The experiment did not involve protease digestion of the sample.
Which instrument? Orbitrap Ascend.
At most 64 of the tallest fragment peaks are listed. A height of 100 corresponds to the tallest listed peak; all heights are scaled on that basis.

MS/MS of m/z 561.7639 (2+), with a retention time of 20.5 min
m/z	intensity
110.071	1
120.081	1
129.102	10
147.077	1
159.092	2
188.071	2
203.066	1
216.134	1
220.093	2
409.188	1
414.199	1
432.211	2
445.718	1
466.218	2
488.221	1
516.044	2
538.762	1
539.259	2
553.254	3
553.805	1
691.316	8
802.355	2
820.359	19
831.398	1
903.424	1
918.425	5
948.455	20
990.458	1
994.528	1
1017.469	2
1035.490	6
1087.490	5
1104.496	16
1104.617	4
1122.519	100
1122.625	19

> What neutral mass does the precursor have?
A neutral mass of 1121.513 Da follows from (m/z − 1.00728) × 2.

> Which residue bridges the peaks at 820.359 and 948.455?
Measured gap 128.096 versus residue mass 128.095: a match to lysine (K).

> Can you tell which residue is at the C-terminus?
Tryptophan (W).

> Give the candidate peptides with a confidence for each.
SSKEERNSW
P(correct): 99%

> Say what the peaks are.
691.316: y5; 820.359: y6; 948.455: y7; 1035.490: y8; 432.211: b4; 831.398: b7; 918.425: b8; 802.355: y6-18; 466.218: y7-17^2; 1017.469: y8-18; 414.199: b4-18; 147.077: a2; 553.254: precursor-17^2; 1122.519: precursor; 159.092: immonium W

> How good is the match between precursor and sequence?
The computed m/z is 561.7624; the error is therefore +2.8 ppm.

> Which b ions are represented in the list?
b4, b7 and b8.

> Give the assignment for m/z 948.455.
At m/z 948.455: y7, corresponding to the last 7 residues (KEERNSW), charge 1+.

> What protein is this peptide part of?
A-kinase anchor protein 13 (AKAP13, Q12802), residues 2316 to 2324.